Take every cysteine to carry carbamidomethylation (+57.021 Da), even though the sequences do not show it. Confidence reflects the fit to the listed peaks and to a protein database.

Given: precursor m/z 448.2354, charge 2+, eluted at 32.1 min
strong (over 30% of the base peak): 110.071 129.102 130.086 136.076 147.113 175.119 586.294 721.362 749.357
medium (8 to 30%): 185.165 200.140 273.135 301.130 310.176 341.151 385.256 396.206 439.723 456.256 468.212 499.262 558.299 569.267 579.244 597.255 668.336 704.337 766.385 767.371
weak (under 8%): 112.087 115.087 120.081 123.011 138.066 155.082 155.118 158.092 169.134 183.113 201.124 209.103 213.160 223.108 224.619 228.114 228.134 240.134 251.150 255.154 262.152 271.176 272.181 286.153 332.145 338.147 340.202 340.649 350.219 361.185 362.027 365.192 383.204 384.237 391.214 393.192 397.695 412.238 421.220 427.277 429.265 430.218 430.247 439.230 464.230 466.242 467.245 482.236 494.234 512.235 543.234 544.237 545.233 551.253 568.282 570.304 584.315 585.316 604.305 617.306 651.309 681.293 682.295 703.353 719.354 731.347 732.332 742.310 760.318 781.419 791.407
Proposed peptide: NLRDSYK
Confidence: 99%
PTMs: none | Elemental formula: C38H62N12O13 | Theoretical neutral mass: 894.4559 Da | Precursor error: +0.4 ppm | Explained intensity: 55% | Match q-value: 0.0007 | Residues whose order the peaks leave open: none
Interpreted peaks:
129.102	y1-H2O
147.113	y1
721.362	a6
136.076	imm(Y)
130.086	y1-NH3
586.294	b5
749.357	b6
499.262	b4
200.140	a2
558.299	a5
439.723	p-NH3++
668.336	y5
310.176	y2
569.267	b5-NH3
439.230	p-H2O++
651.309	y5-NH3
781.419	y6
732.332	b6-NH3
482.236	b4-NH3
112.087	imm(R-NH3)
384.237	b3
731.347	b6-H2O
512.235	y4
568.282	b5-H2O
228.134	b2
391.214	y6++

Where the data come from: Digestion: trypsin. These are HCD spectra acquired on Orbitrap Exploris 480.